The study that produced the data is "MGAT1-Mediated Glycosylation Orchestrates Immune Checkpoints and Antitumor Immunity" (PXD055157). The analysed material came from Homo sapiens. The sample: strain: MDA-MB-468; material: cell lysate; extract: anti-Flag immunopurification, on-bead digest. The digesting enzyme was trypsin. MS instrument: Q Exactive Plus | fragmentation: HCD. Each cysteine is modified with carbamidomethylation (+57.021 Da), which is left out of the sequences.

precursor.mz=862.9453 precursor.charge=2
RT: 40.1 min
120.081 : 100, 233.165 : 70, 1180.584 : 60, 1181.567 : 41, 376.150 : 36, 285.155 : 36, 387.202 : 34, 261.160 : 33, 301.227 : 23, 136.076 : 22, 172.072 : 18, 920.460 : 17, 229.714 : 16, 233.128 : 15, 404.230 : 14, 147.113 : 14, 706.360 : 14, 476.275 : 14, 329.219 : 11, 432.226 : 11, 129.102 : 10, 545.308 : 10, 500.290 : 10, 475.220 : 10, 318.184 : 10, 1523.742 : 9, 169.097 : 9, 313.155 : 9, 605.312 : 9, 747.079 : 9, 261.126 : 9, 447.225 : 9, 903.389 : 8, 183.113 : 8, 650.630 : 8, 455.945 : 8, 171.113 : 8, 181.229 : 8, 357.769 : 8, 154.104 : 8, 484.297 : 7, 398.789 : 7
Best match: FLGNLPYDVTEESIK
Reliability: 99%
Calculated monoisotopic mass: 1723.8669 Da
Bond coverage: 9 of 14
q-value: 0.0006
Precursor neutral mass: 1723.876 Da
Matched peaks: 120.081 imm(F), 129.102 y1-H2O, 136.076 imm(Y), 147.113 y1, 171.113 LG internal, 172.072 GN internal, 233.128 PY-CO internal, 233.165 a2, 261.126 PY internal, 261.160 b2, 285.155 LGN internal, 318.184 b3, 329.219 y3-H2O, 376.150 PYD internal, 404.230 a4, 432.226 b4, 475.220 PYDV internal, 476.275 y4, 545.308 b5, 605.312 y5, 706.360 y6, 920.460 b8, 1180.584 y10